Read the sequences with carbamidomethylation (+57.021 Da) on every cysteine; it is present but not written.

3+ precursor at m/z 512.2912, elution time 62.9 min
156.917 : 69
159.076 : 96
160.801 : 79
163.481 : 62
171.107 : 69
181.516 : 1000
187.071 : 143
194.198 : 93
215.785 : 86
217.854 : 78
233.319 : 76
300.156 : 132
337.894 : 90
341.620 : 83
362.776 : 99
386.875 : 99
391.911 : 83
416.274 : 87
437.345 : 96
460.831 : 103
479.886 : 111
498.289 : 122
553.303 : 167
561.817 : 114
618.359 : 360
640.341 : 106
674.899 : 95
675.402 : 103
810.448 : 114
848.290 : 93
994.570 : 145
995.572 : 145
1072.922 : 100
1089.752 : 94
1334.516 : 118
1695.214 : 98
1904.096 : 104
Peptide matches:
#1 DAIIQALAVHALGDK | fairly confident
PTMs: none | Precursor error: +0.2 ppm | Matched intensity: 35% | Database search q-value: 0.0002 | Observed mass: 1533.852 Da | Order not shown by the fragments: D1-A2, A6-L7, A8-V9, H10-K15
Fragment assignments: a2 at 159.076 | b2 at 187.071 | b3 at 300.156 | y11-NH3 2+ at 553.303 | y11 2+ at 561.817 | y12 2+ at 618.359 | y6 at 640.341 | y13 2+ at 674.899 | y13 2+ 13C at 675.402 | y8 at 810.448 | y10 at 994.570 | y10 13C at 995.572

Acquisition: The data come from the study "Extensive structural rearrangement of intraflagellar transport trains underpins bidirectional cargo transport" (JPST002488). The sample is from Chlamydomonas reinhardtii. Sample details: strain: CC-4422 (dhc1b-3, mt+); genotype: dhc1b-3 temperature-sensitive dynein-2 heavy chain mutant; material: cilia; treatment: 34 °C for 10 hours, in situ DSSO cross-linking; medium: Tris-acetate-phosphate (TAP); extract: DSSO cross-linked peptides, size exclusion chromatography fraction; fraction: SEC C4. Digestion enzyme: trypsin. The instrument in this experiment was Orbitrap Eclipse.